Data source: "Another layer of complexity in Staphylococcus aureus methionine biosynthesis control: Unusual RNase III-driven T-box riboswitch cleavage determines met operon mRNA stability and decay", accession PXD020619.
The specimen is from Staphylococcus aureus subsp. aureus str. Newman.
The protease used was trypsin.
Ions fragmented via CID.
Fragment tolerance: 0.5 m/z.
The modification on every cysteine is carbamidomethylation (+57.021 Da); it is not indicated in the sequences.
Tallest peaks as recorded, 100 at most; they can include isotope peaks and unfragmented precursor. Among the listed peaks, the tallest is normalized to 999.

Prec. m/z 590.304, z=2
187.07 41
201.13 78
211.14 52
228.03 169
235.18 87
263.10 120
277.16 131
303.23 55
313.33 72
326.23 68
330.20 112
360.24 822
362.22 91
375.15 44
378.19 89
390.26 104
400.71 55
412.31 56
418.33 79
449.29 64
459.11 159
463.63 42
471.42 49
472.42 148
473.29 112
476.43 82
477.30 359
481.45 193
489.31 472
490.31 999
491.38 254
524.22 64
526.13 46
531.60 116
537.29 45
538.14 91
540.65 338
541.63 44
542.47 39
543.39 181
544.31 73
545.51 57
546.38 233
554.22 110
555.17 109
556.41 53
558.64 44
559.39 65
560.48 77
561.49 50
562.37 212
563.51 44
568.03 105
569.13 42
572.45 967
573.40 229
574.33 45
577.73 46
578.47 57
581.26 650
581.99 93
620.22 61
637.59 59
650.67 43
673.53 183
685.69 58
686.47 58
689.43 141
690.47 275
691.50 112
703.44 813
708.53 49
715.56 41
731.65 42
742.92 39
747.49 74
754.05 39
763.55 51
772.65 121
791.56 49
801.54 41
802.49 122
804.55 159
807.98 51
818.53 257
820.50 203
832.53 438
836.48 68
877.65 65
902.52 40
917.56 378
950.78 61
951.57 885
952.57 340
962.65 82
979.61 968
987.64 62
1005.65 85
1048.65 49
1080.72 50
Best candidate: VTFEITEGQR [confident, 99%]
Calculated monoisotopic mass: 1178.5932 Da
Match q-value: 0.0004
From protein: Cold shock protein CspA (cspB, A0A0H3KB01)
Location: 47-56
Measured neutral mass: 1178.593 Da
Order not fixed by the main ion series: I5-T6
Annotation: 201.13 -> b2, 303.23 -> y2, 330.20 -> b3-H2O, 360.24 -> y3, 449.29 -> a4, 477.30 -> b4, 489.31 -> y4, 490.31 -> y8++, 540.65 -> y9++, 562.37 -> a5, 572.45 -> b5-H2O, 573.40 -> b5-H2O isotope, 581.26 -> precursor-H2O++, 686.47 -> y6-NH3, 703.44 -> y6, 802.49 -> b7-H2O, 820.50 -> b7, 832.53 -> y7, 979.61 -> y8, 987.64 -> b9-H2O, 1005.65 -> b9